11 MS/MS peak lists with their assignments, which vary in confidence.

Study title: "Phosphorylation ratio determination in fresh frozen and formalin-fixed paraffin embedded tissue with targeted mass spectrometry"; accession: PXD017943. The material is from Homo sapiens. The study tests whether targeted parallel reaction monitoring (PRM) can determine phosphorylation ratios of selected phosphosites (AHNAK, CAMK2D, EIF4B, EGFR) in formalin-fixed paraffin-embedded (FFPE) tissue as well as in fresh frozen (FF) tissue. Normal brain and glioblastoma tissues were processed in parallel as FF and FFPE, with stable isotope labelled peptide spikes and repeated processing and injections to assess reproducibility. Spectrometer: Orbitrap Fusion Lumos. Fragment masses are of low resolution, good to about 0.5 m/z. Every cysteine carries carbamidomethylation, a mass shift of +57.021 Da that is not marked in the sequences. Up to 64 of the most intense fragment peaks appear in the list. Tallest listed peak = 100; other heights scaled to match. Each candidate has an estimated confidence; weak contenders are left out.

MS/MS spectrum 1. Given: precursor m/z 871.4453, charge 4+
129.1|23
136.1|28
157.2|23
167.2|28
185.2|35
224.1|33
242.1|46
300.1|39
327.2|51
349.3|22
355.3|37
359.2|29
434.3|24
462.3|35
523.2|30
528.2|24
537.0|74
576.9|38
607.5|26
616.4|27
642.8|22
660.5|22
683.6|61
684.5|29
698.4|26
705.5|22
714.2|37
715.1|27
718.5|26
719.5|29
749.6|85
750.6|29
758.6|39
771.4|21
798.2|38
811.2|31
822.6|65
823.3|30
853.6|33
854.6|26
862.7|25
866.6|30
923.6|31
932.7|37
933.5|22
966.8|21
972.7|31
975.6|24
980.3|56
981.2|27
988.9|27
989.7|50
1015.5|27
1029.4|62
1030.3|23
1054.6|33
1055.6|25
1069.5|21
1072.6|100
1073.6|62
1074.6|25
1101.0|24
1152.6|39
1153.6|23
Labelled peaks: -
Match: unidentified

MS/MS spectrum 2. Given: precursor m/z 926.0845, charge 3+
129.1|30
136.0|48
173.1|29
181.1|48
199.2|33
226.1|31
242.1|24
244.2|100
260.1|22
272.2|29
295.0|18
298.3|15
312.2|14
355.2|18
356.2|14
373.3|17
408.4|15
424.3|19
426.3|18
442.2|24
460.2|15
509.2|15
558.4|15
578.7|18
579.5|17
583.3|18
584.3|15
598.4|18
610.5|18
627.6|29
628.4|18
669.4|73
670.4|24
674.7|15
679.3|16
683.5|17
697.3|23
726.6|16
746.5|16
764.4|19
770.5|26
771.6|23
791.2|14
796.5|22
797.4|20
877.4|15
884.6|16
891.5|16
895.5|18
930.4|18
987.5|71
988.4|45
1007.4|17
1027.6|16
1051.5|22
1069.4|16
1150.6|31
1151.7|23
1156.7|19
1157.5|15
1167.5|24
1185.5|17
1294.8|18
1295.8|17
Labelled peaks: -
Match: unassigned

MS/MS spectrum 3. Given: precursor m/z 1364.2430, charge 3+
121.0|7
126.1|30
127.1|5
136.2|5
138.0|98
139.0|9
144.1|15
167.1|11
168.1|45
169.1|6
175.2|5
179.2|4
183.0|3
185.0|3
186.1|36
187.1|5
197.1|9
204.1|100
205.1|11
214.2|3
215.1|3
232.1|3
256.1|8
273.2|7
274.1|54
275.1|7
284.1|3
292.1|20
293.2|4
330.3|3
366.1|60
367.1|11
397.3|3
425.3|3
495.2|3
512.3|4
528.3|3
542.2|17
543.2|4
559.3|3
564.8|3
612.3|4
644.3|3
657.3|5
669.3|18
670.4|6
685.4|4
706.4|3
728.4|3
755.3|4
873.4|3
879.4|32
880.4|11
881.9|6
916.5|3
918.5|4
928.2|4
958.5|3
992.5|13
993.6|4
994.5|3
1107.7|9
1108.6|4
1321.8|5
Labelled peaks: -
Match: unassigned

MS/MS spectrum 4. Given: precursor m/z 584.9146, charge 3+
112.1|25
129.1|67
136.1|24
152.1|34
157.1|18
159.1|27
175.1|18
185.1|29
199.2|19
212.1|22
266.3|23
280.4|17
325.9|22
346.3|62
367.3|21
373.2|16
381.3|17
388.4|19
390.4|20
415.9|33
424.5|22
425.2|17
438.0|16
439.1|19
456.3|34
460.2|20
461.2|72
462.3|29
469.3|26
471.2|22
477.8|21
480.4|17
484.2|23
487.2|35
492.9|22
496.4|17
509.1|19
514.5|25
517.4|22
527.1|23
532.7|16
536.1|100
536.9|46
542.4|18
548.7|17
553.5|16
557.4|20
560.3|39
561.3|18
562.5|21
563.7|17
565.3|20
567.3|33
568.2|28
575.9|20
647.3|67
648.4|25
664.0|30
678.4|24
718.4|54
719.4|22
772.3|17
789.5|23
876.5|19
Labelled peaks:
175.1	y1
346.3	y3
461.2	y4
560.3	y5
647.3	y6
718.4	y7
789.5	y8
876.5	y9
425.2	b3
157.1	y1-H2O
565.3	b5-H3PO4
678.4	b6-H3PO4
390.4	b7-H3PO4^2+
469.3	b9-H3PO4^2+
439.1	b7^2+ or y9^2+
462.3	y4 13C
561.3	y5 13C
648.4	y6 13C
719.4	y7 13C
Match: S(ph)RTAS(ph)LTSAASVDGNR, probability 0.45; else S(ph)RT(ph)ASLTSAASVDGNR, probability 0.20; else SRT(ph)AS(ph)LTSAASVDGNR, probability 0.15; else S(ph)RTASLT(ph)SAASVDGNR, probability 0.10
The peaks do not settle the modification site.

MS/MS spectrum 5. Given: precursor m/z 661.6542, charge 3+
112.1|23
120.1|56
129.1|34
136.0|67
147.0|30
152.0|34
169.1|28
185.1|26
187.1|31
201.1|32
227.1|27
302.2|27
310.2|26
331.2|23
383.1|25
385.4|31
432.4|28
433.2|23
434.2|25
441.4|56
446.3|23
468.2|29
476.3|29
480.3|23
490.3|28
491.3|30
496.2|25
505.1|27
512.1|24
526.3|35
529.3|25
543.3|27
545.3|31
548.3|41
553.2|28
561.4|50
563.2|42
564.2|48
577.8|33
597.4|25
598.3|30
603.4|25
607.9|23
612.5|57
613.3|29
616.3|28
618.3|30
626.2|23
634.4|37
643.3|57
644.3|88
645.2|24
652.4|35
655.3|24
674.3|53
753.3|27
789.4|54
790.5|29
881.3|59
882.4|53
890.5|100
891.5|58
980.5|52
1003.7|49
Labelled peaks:
147.0	y1
331.2	y3
561.4	y5
674.3	y6
789.4	y7
890.5	y8
1003.7	y9
616.3	y11^2+
310.2	b3
753.3	b6
881.3	b7
441.4	b7^2+
980.5	b8
129.1	y1-H2O
526.3	b5-H3PO4
655.3	b6-H3PO4 or b11^2+
120.1	Imm-F
790.5	y7 13C
891.5	y8 13C
Match: TAHS(ph)FEQVLTDITEAIK, probability 0.90; else T(ph)AHSFEQVLTDITEAIK, probability 0.05
The peaks do not settle the modification site.

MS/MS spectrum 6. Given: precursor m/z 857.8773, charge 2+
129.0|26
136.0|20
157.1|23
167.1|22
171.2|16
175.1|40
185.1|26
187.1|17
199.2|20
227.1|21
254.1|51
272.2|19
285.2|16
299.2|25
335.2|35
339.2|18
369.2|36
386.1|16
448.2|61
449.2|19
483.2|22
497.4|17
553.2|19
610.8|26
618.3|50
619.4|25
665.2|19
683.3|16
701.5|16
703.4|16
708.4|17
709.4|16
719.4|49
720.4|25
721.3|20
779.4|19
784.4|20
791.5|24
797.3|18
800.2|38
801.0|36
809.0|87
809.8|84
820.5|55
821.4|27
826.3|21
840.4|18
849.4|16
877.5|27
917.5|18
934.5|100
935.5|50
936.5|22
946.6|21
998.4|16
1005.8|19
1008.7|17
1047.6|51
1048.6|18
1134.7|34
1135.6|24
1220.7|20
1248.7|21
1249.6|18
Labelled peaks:
175.1	y1
335.2	y2
448.2	y3
618.3	y5
719.4	y6
820.5	y7
934.5	y8
1047.6	y9
1134.7	y10
1248.7	y11
157.1	y1-H2O
701.5	y6-H2O
917.5	y8-NH3
167.1	b2-H3PO4
254.1	b3-H3PO4
369.2	b4-H3PO4
483.2	b5-H3PO4
683.3	b7-H3PO4
553.2	a5
809.0	parent-H3PO4^2+
619.4	y5 13C
720.4	y6 13C
821.4	y7 13C
935.5	y8 13C
1048.6	y9 13C
1135.6	y10 13C
1249.6	y11 13C
Match: S(ph)PSDNSLNTTGIICR, probability 0.55; else SPS(ph)DNSLNTTGIICR, probability 0.40
The peaks do not settle the modification site.

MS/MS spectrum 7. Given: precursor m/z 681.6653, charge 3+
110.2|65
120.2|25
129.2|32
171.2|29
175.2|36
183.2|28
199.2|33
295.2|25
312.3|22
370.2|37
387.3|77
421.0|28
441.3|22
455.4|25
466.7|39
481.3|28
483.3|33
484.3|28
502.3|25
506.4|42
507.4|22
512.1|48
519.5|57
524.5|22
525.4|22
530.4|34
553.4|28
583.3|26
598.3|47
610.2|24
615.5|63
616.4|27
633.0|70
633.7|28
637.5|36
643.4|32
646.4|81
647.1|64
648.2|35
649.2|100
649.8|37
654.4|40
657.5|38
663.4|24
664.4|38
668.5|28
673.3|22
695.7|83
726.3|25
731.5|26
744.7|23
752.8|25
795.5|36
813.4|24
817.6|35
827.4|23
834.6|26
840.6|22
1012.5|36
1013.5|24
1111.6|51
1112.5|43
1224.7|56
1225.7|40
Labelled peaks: -
Match: no peptide assigned

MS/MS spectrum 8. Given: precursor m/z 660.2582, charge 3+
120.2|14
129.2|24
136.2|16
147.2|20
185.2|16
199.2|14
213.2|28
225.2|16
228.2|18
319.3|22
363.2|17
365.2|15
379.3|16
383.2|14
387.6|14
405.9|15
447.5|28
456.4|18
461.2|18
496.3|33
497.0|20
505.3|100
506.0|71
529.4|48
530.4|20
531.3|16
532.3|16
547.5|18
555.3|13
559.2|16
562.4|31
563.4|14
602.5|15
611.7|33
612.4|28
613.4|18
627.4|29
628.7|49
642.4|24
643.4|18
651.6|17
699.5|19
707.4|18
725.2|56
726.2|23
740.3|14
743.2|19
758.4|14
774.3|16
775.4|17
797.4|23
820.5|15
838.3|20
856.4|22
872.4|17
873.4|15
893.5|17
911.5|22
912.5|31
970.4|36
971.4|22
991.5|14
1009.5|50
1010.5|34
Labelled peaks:
147.2	y1
319.3	y3
529.4	y5
797.4	y7
912.5	y8
1009.5	y9
505.3	y9^2+
562.4	y10^2+
225.2	b2
559.2	b4
743.2	b6
856.4	b7
970.4	b8
642.4	b11^2+
774.3	b13^2+
129.2	y1-H2O
699.5	y7-H3PO4
911.5	y9-H3PO4
461.2	b4-H3PO4
758.4	b7-H3PO4
838.3	b7-H2O
725.2	b6-H2O or b13-H3PO4^2+
872.4	b8-H3PO4 or b15-H2O^2+
530.4	y5 13C
971.4	b8 13C
1010.5	y9 13C
Match: SHS(ph)S(ph)PSLNPDTS(ph)PITAK, probability 0.65; else S(ph)HSS(ph)PSLNPDTS(ph)PITAK, probability 0.10; else SHS(ph)S(ph)PSLNPDT(ph)SPITAK, probability 0.10
The peaks do not settle the modification site.

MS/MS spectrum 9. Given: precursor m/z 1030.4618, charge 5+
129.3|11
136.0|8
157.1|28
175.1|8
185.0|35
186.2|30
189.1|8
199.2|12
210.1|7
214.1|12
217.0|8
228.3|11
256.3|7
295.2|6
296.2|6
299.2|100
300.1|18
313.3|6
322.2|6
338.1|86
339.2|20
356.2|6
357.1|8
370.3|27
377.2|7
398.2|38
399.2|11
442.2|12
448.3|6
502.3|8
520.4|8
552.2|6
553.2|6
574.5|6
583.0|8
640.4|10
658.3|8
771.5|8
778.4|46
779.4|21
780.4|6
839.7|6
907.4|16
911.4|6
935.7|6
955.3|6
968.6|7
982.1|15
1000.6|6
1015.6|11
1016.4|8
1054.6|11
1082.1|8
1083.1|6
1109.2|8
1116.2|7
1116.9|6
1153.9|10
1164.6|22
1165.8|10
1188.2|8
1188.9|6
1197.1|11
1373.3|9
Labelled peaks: -
Match: unassigned

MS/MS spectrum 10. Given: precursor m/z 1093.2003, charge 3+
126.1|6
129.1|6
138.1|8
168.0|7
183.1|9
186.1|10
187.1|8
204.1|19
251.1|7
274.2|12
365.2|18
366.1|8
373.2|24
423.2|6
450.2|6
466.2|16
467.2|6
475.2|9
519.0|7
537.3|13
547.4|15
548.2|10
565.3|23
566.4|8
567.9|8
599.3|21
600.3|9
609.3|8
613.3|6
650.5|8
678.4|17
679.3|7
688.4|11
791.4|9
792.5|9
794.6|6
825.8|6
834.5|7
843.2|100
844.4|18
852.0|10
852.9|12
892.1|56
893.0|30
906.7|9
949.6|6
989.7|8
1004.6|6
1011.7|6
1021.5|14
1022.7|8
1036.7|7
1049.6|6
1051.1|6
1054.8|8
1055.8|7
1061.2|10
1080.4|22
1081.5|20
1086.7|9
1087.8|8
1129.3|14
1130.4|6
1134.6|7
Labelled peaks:
373.2	y3
599.3	y5
1134.6	y9
567.9	y9^2+
892.1	y15^2+
949.6	y16^2+
1129.3	y19^2+
365.2	b3
183.1	b3^2+
466.2	b4
565.3	b5
678.4	b6
791.4	b7
1021.5	b9
794.6	y14-H3PO4^2+
834.5	y14-H2O^2+
547.4	b5-H2O
537.3	a5
650.5	a6
843.2	y14^2+ or y15-H3PO4^2+
1080.4	y18^2+ or y19-H3PO4^2+
467.2	b4 13C
566.4	b5 13C
600.3	y5 13C
679.3	b6 13C
1022.7	b9 13C
Match: INHTVILDDPFDDPPDLLIPDRS(ph)PEPTR, probability 0.99

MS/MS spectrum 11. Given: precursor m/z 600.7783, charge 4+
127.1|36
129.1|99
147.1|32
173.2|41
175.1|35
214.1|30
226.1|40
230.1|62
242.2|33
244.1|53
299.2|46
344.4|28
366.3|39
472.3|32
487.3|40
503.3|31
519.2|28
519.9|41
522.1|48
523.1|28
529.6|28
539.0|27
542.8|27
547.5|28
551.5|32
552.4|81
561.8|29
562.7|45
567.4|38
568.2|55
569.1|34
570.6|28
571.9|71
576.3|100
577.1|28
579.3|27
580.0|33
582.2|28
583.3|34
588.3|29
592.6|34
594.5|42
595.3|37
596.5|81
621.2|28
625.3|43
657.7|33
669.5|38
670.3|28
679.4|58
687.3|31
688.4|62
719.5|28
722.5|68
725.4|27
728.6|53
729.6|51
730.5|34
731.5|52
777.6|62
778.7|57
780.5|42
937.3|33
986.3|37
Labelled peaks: -
Match: unidentified